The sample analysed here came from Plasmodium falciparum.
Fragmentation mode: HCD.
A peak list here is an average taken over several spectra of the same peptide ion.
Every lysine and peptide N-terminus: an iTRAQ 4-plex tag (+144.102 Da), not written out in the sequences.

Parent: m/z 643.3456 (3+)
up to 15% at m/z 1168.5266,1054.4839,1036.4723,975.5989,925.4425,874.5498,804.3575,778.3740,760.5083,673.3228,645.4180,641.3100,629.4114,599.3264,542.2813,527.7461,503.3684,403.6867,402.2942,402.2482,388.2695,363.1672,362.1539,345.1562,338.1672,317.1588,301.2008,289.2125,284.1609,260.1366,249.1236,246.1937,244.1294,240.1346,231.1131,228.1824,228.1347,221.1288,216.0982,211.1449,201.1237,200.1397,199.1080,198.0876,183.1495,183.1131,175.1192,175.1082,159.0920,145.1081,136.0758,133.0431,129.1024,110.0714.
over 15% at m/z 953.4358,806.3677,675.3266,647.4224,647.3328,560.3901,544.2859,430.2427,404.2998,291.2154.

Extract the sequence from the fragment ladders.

For precursor m/z 643.3456 and charge 3+: neutral mass 1927.015 Da.

y ladder as read from the C-terminus, with water plus a proton (19.018) as the base:
y1 291.2154: +272.1976 = K(+144.10)
y2 404.2998: +113.0844 = L/I
y3 503.3684: +99.0686 = V
y4 560.3901: +57.0217 = G
y5 647.4224: +87.0323 = S
y6 760.5083: +113.0859 = L/I
y7 874.5498: +114.0415 = N
y8 975.5989: +101.0491 = T
MH+ minus the last y ion: 952.42 = a stretch of undetermined residues

Starting from a proton (1.007), the b series reads from the N-terminus:
b1 260.1366: +259.1293 = D with the terminal +144.10
b2 317.1588: +57.0222 = G
b3 430.2427: +113.0839 = L/I
b4 544.2859: +114.0432 = N
b5 675.3266: +131.0407 = M
b6 806.3677: +131.0411 = M
b7 953.4358: +147.0681 = F
b8 1054.4839: +101.0481 = T
b9 1168.5266: +114.0427 = N

The assignment is DGINMMFTNISGVIK, and calculation gives its mass as 1927.015 Da. Telling L from I takes more than these masses.

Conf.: almost certain, 99%
Labelled peaks: {"intact tag": 145.1081, "internal-IS-H2O": 183.1131, "internal-TN-H2O": 198.0876, "internal-IN-CO": 200.1397, "internal-IS": 201.1237, "internal-TN": 216.0982, "internal-FT-CO": 221.1288, "internal-IN": 228.1347, "internal-FT-H2O": 231.1131, "internal-SGV": 244.1294, "internal-FT": 249.1236, "b1": 260.1366, "y1": 291.2154, "b2": 317.1588, "internal-FTN-H2O": 345.1562, "internal-FTN": 363.1672, "a3": 402.2482, "y2": 404.2998, "b3": 430.2427, "y3": 503.3684, "b4": 544.2859, "y4": 560.3901, "y5-H2O": 629.4114, "a5": 647.3328, "y5": 647.4224, "b5": 675.3266, "y6": 760.5083, "a6": 778.3740, "b6": 806.3677, "y7": 874.5498, "a7": 925.4425, "b7": 953.4358, "y8": 975.5989, "b8-H2O": 1036.4723, "b8": 1054.4839, "b9": 1168.5266}